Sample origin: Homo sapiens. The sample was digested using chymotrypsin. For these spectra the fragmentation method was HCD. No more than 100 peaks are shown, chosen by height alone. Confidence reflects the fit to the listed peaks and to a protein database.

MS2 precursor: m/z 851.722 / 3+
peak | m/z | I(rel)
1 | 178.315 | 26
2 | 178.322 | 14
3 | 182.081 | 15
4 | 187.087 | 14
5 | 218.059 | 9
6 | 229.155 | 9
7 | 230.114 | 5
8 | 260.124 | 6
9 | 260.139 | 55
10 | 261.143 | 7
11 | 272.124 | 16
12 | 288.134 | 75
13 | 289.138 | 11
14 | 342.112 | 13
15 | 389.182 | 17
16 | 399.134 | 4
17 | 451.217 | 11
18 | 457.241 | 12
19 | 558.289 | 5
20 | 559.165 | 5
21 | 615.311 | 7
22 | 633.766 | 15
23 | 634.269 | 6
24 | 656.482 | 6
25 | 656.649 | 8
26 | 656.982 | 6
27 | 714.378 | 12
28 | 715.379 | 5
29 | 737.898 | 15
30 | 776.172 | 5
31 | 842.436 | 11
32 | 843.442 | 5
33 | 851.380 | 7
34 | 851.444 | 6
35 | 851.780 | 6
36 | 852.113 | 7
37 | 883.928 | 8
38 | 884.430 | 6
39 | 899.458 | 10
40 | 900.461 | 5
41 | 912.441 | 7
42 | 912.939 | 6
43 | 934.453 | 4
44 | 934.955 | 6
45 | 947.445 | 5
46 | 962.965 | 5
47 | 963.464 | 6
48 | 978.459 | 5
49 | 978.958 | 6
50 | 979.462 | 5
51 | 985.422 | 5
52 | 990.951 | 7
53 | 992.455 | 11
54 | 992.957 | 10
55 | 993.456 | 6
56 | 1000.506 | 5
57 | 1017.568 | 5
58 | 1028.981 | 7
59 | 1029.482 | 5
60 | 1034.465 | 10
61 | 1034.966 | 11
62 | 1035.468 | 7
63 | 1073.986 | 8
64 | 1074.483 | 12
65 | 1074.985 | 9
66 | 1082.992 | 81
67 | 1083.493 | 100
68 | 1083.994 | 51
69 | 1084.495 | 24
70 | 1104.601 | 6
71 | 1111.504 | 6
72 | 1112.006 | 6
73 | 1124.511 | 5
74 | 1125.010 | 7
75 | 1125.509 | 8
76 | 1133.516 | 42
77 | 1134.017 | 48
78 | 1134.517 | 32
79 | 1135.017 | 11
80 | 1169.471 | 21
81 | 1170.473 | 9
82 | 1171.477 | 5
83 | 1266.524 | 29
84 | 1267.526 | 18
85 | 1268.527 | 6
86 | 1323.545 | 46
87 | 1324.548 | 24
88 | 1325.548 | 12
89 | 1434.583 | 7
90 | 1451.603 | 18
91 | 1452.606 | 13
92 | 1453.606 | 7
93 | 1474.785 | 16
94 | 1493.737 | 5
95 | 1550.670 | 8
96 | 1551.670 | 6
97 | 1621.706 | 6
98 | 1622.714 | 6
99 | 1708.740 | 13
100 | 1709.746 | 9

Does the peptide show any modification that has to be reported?
Modified: yes (carbamidomethylation on C20 and carbamidomethylation on C22).

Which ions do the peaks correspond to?
182.081: y1 +Y
342.112: y2 +C[Carbamidomethyl]
399.134: y3 +G
559.165: y4 +C[Carbamidomethyl]
1169.471: y9
1266.524: y10 +P
633.766: y10(2+)
1323.545: y11 +G
1451.603: y12 +Q
1550.670: y13 +V
1621.706: y14 +A
1708.740: y15 +S
990.951: y18(2+) +SGK
1034.465: y19(2+) +S
1082.992: y20(2+) +P
1133.516: y21(2+) +T
288.134: b2 +TW
389.182: b3 +T
1434.583: y12-NH3
1073.986: y20-H2O(2+)
1074.483: y20-NH3(2+)
1124.511: y21-H2O(2+)
260.139: a2
218.059: internal-C[Carbamidomethyl]G
272.124: internal-PSS
457.241: internal-PSSGK
261.143: a2+i
289.138: b2+i
634.269: y10(2+)+i
1034.966: y19(2+)+i
1035.468: y19(2+)+2i
1074.985: y20-NH3(2+)+i
1083.493: y20(2+)+i
1083.994: y20(2+)+2i
1084.495: y20(2+)+3i
1125.010: y21-H2O(2+)+i
1125.509: y21-H2O(2+)+2i
1134.017: y21(2+)+i
1134.517: y21(2+)+2i
1135.017: y21(2+)+3i
1170.473: y9+i
1171.477: y9+2i
1267.526: y10+i
1268.527: y10+2i
1324.548: y11+i
1325.548: y11+2i
1452.606: y12+i
1453.606: y12+2i
1551.670: y13+i
1622.714: y14+i
1709.746: y15+i

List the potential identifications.
1. TWTPSSGKSAVQGPPERDLC[Carbamidomethyl]GC[Carbamidomethyl]Y (near certain, 99%)

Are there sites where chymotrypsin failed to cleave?
Yes; the enzyme missed 2, after W2 and L19.

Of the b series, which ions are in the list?
b2 and b3.

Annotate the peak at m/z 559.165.
The annotation at m/z 559.165 is y4, which stands for the last 4 residues (CGCY), charge 1+.